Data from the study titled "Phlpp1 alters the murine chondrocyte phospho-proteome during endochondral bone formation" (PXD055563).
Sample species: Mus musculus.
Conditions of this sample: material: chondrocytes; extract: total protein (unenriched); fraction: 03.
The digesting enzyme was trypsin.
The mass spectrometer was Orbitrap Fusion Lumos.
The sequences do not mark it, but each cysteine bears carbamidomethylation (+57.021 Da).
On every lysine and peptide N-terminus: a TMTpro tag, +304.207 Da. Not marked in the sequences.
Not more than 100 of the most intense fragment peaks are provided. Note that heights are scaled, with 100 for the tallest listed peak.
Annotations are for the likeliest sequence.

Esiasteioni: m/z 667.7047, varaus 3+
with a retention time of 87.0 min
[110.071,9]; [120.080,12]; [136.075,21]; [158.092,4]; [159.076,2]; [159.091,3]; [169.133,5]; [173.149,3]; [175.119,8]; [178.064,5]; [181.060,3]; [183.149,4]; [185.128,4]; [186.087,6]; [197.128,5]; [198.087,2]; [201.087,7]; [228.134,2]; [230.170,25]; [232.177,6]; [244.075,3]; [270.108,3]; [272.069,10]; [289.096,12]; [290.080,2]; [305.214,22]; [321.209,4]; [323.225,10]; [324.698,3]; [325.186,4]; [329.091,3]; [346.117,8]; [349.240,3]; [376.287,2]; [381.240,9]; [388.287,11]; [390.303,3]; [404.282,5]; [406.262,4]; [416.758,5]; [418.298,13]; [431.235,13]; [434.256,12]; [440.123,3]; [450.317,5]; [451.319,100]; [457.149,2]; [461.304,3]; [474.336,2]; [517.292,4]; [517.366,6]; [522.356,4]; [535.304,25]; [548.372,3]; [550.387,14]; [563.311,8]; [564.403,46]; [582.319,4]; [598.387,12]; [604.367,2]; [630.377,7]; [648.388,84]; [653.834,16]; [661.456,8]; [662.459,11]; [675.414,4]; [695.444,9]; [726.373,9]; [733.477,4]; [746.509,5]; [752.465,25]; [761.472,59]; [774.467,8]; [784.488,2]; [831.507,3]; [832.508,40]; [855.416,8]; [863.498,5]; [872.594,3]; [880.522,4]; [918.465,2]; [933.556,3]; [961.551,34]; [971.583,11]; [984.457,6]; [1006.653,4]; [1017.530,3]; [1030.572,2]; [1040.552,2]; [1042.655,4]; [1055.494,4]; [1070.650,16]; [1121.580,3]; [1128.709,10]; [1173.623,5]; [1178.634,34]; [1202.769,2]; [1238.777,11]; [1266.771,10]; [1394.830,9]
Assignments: 451.319 (y1), 564.403 (y2), 695.444 (y3), 752.465 (y4), 880.522 (y5), 1040.552 (y6), 434.256 (b1), 535.304 (b2), 648.388 (b3), 761.472 (b4), 832.508 (b5), 961.551 (b6), 1121.580 (b7), 863.498 (y5-NH3), 517.292 (b2-H2O), 630.377 (b3-H2O), 406.262 (a1), 733.477 (a4), 933.556 (a6), 158.092 (QG-CO internal), 185.128 (LA internal), 186.087 (QG internal), 201.087 (AE internal), 272.069 (EC-H2O internal), 289.096 (CQ internal), 290.080 (EC internal), 346.117 (CQG internal), 305.214 (tag ion)
Match: ETILAECQGMIK
Posterior probability: 99%
PTMs: only the fixed ones; Molecular formula: C74[13C]14H151N17[15N]4O26S2; Monoisotopic mass: 2000.0932 Da; Precursor mass error: -0.4 ppm; Matched intensity: 53%; Bonds covered: 11 of 11; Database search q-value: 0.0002; Protein match: Cullin-5 (Cul5, Q9D5V5); Order taken from the database: none